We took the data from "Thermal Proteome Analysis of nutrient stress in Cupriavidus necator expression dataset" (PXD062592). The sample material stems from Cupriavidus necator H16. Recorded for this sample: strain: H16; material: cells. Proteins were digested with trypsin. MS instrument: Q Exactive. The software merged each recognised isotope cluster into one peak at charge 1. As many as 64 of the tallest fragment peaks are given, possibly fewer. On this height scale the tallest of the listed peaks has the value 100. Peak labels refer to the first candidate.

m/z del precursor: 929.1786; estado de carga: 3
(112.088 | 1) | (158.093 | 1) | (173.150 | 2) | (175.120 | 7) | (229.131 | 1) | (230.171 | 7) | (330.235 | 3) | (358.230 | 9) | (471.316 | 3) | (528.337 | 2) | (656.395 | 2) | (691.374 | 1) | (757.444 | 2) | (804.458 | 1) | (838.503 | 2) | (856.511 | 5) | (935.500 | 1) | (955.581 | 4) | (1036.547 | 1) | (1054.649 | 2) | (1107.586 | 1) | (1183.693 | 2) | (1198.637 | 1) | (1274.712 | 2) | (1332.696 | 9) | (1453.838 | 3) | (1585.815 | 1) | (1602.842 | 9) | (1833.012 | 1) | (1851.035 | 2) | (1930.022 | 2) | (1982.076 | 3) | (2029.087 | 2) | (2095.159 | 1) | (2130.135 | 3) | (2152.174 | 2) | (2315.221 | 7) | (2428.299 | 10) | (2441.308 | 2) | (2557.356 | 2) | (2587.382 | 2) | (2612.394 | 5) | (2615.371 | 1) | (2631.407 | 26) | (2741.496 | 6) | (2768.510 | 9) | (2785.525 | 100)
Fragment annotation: 2785.525 [parent], 2428.299 [y24], 1332.696 [y14], 358.230 [b1], 1602.842 [y16], 175.120 [y1], 230.171 [cleaved tag], 2315.221 [y23], 856.511 [b6], 955.581 [b7], 1453.838 [b11], 330.235 [a1], 1982.076 [b17], 471.316 [b2], 2130.135 [y21], 757.444 [b5], 528.337 [b3], 2152.174 [b19], 1183.693 [b9], 656.395 [b4], 2441.308 [b22], 1851.035 [b16], 1054.649 [b8], 838.503 [b6-H2O], 2029.087 [y20], 1930.022 [y19], 2095.159 [b18], 1585.815 [y16-NH3], 1107.586 [y11], 158.093 [y1-NH3], 1833.012 [b16-H2O], 691.374 [y7], 804.458 [y8], 112.088 [imm R-NH3], 229.131 [y2-NH3], 1036.547 [y10], 935.500 [y9]
Leading candidate: [+229.1629]-QLGQTVVVENRPGAATMIGTTSVAR
Est. probability: 0.99
Not ruled out: none in contention
Precursor mass error: +0.7 ppm
Backbone bonds with an ion: 18 of 24
From protein: Probable extra-cytoplasmic solute receptor (H16_A3350, Q0K6F2)
Protein's organism: Cupriavidus necator